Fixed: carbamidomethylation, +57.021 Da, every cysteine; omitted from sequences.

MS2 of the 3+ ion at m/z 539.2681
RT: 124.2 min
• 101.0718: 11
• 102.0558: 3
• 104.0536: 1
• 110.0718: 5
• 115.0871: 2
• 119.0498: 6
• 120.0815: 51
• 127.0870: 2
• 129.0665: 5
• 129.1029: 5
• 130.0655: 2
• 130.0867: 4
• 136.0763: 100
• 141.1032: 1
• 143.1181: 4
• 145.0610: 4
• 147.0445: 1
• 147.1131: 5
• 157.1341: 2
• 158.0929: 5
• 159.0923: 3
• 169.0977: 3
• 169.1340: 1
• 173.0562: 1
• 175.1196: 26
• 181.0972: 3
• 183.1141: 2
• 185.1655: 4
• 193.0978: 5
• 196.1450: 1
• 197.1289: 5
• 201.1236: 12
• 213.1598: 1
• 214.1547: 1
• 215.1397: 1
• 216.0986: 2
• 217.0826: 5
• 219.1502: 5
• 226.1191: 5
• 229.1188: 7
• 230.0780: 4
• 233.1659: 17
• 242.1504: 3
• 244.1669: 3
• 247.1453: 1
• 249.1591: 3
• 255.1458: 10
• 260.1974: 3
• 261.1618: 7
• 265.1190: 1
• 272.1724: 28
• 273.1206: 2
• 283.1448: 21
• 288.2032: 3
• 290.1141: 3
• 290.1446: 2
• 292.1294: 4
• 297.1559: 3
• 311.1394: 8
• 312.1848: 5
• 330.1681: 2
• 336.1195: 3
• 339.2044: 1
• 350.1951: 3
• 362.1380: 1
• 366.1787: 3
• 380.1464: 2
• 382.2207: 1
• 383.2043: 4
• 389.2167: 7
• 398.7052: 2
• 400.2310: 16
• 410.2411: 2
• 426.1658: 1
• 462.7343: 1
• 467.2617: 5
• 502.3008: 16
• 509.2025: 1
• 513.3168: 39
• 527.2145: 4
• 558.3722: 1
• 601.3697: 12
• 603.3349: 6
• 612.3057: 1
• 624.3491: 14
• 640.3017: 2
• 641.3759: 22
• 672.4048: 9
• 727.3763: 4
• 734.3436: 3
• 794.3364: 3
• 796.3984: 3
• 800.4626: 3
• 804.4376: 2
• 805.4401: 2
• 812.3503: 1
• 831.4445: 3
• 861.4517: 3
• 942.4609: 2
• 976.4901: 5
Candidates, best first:
1. FYTDLN[+0.9840]GYQIQPR (confident)
Molecular formula: C74H106N18O23
Calculated monoisotopic mass: 1614.7678 Da
Precursor error: +9.1 ppm
Share of listed intensity explained: 65%
Backbone bonds with an ion: 10 of 12
Protein: Alpha-mannosidase 2 (MAN2A1, Q16706)
Residues: 892-904
Order taken from the database: F1-Y2, T3-D4
Peak labels:
* 136.0763 = imm Y
* 120.0815 = imm F
* 513.3168 = y(4)
* 272.1724 = y(2)
* 175.1196 = y(1)
* 641.3759 = y(5)
* 283.1448 = a(2)
* 400.2310 = y(3)
* 624.3491 = y(5)-17
* 201.1236 = DL-28 internal
* 101.0718 = imm Q
* 255.1458 = y(2)-17
* 311.1394 = b(2)
* 229.1188 = DL internal
* 976.4901 = y(8)
* 158.0929 = y(1)-17
* 217.0826 = TD internal
* 383.2043 = y(3)-17
* 527.2145 = b(4)
* 292.1294 = YQ internal
* 145.0610 = N[+0.9840]G-28 internal
* 242.1504 = QI internal
* 861.4517 = y(7)
* 794.3364 = b(7)-18
* 336.1195 = N[+0.9840]GY internal
* 380.1464 = YTD internal
* 805.4401 = y(6) iso1
* 804.4376 = y(6)
* 330.1681 = TDL internal
* 640.3017 = b(5)
* 362.1380 = YTD-18 internal
* 382.2207 = y(3)-18
* 265.1190 = YT internal
* 612.3057 = a(5)
* 812.3503 = b(7)
* 509.2025 = b(4)-18
* 339.2044 = IQP internal
* 173.0562 = N[+0.9840]G internal
* 214.1547 = QI-28 internal
Probable second peptide in the scan: APGAIGPYSQAVLVDR, charge 3, m/z 538.63; its peaks: b(2) 169.0977, b(3) 226.1191, y(2) 290.1446, b(4) 297.1559, y(3) 389.2167, b(5) 410.2411, b(6) 467.2617, y(4) 502.3008, y(5) 601.3697, y(6) 672.4048, b(8) 727.3763, y(7) 800.4626

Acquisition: Sampled organism(s): Homo sapiens. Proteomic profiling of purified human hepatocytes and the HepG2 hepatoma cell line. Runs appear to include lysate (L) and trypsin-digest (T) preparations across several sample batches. Sample conditions: method: Q Exactive, LC-MS/MS. Proteins were digested with trypsin. Ions fragmented via HCD.